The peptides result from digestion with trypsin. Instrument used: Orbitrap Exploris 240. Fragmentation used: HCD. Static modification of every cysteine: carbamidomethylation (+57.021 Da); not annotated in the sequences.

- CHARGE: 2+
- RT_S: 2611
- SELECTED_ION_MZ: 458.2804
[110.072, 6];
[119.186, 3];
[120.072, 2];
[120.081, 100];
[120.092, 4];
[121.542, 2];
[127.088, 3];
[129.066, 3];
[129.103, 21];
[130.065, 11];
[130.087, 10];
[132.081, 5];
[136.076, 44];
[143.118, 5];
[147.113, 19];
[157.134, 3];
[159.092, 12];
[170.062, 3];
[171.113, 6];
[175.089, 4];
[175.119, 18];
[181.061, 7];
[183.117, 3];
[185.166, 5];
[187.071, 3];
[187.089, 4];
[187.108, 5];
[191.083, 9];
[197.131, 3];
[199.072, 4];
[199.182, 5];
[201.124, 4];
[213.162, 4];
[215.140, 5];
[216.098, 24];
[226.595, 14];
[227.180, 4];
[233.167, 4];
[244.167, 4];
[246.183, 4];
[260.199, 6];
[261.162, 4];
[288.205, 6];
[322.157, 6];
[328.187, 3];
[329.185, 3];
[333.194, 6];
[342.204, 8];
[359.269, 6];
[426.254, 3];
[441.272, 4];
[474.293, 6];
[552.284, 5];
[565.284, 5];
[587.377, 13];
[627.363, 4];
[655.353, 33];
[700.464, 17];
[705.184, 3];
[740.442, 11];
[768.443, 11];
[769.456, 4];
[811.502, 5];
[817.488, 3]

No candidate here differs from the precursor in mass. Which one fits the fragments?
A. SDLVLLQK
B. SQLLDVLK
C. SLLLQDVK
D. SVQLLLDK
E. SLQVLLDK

SQLLDVLK, choice B. Tally of matched b and y ions: 2 for A, 9 for B, 4 for C, 3 for D and 5 for E.

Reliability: high, 99%
Fragment matches:
b2+: 216.098
y1-H2O+: 129.103
y1+: 147.113
y6+: 700.464
y5+: 587.377
y1-NH3+: 130.087
int LLD: 342.204
y4+: 474.293
y3+: 359.269
y2+: 260.199
y7-NH3+: 811.502
b2-NH3+: 199.072
b7+: 769.456
int LLDV: 441.272
int LDV: 328.187
b3+: 329.185